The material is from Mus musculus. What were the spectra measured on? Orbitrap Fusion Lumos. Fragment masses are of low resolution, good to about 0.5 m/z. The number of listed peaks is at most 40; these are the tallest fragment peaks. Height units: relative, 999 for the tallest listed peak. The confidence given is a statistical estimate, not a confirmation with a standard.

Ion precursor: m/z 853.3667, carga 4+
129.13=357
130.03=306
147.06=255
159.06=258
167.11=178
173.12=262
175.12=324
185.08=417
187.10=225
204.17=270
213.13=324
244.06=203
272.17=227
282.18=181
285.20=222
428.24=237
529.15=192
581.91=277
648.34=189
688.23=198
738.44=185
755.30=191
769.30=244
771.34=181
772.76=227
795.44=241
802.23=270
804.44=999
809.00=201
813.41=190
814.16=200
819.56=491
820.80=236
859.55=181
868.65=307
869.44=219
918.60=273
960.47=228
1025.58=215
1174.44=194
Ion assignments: no assignments
Ranking: unassigned
Precursor neutral mass: 3409.438 Da